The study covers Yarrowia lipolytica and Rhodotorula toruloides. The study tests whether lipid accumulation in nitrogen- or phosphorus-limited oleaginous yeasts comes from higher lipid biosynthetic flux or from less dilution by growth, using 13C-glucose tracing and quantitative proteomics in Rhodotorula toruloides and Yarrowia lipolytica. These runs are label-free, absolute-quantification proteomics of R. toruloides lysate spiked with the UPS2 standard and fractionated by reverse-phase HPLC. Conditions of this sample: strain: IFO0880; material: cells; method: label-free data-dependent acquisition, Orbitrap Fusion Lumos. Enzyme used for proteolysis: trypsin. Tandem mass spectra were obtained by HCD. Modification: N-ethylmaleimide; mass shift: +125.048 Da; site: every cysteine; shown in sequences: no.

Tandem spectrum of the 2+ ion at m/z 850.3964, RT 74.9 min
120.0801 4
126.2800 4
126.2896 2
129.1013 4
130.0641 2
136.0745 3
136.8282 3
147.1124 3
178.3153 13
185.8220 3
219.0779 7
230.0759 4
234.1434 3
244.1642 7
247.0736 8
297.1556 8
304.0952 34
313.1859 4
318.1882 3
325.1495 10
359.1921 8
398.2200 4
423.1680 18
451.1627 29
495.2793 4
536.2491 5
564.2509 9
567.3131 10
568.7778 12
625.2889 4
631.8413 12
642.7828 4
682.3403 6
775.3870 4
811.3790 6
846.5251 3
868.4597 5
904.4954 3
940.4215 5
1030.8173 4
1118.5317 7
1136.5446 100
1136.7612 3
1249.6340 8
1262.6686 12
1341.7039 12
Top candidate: DMGFIPVEEN[+0.9840]GIYSK (very strong)
Modifications: deamidation on N10 | Elemental formula: C76H114N16O26S | Calculated monoisotopic mass: 1698.7811 Da | Bonds covered: 10 of 14 | Order not shown by the fragments: D1-M2, P6-V7, G11-Y13
Interpreted peaks: imm F = 120.0801, y1-H2O = 129.1013, imm Y = 136.0745, y1 = 147.1124, a2 = 219.0779, y2 = 234.1434, b2 = 247.0736, b3 = 304.0952, a4 = 423.1680, b4 = 451.1627, a5 = 536.2491, b5 = 564.2509, y5 = 567.3131, y10++ = 568.7778, y6 = 682.3403, y7 = 811.3790, y8 = 940.4215, y10-H2O = 1118.5317, y10 = 1136.5446, y11 = 1249.6340